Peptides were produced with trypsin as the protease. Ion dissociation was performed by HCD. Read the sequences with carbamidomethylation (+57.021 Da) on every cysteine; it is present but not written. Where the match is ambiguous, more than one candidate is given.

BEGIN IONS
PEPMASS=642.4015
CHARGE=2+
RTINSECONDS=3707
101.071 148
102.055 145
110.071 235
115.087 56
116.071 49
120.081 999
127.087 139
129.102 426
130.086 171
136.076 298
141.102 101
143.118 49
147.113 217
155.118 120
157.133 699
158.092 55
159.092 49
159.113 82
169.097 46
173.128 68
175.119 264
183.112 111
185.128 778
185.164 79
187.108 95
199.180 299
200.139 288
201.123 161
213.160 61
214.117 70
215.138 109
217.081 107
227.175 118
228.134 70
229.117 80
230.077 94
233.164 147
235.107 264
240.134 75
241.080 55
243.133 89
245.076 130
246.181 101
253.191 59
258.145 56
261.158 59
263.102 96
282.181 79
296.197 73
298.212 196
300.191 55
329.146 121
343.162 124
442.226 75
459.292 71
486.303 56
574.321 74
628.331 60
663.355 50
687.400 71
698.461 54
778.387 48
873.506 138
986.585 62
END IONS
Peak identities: 147.11: y1, 246.18: y2, 459.29: y4, 574.32: y5, 687.40: y6, 873.51: y8, 986.59: y9, 185.13: b2, 298.21: b3, 129.10: y1-H2O, 130.09: y1-NH3, 157.13: a2, 282.18: int ISV-H2O, 300.19: int ISV, 329.15: int DNV, 343.16: int IDN, 442.23: int VIDN
Candidates, best first:
- AIIISVIDNVVK | 99%
Calculated monoisotopic mass: 1282.7860 Da
Intensity explained: 37%
Cleavages seen: 8 of 11
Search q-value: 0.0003
Neutral mass: 1282.788 Da